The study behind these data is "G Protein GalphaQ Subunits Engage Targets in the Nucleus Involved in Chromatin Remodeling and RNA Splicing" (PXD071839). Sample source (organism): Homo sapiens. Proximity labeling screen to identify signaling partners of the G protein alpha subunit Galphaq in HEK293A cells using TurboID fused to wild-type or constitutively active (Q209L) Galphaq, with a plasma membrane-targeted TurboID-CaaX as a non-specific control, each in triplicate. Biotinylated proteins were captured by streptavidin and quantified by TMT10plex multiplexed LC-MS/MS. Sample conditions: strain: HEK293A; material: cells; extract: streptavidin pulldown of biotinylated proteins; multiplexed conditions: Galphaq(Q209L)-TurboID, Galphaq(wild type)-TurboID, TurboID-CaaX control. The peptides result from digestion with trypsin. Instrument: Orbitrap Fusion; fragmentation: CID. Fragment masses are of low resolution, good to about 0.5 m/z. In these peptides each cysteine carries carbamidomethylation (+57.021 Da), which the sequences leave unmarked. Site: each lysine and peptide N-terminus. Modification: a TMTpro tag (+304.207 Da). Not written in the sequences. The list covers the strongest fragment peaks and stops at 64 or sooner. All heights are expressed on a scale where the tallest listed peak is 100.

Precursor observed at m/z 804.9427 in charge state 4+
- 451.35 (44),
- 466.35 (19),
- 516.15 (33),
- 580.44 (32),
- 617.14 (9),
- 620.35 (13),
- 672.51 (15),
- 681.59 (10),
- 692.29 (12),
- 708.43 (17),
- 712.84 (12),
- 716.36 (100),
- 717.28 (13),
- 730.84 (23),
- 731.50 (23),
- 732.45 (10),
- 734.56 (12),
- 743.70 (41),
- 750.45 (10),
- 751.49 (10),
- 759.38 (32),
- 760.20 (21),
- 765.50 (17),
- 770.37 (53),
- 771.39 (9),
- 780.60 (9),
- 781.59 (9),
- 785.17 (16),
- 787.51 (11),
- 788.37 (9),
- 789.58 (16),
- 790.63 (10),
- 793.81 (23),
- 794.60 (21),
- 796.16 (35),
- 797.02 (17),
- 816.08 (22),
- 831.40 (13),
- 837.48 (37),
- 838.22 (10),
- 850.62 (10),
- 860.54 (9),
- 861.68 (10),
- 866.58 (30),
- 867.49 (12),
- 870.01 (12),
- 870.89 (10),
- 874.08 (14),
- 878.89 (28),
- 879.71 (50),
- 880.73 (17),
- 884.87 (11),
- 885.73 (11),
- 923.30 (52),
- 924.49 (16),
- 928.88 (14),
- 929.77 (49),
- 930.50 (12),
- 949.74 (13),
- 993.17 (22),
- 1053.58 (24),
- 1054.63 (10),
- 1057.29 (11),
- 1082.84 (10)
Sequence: EANIQAVDSEVGLTKEDTQEK (confident)
Modifications: only the fixed ones
Formula: C119[13C]21H233N29[15N]6O49
Calculated monoisotopic mass: 3215.7343 Da
Explained intensity: 26%
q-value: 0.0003
Protein match: STE20-like serine/threonine-protein kinase (SLK, Q9H2G2)
Protein positions: 510-530
Neutral mass: 3215.742 Da
Peaks accounted for: y1 451.35, y2 580.44, b10 2+ 681.59, y3 708.43, b11 2+ 730.84, y7 2+ 743.70, b12 2+ 759.38, b13 2+ 816.08, b5 860.54, b14 2+ 866.58, y11 2+ or y20 3+ 928.88, y12 2+ 993.17, y6 1053.58, y6 13C 1054.63, b15 2+ 1082.84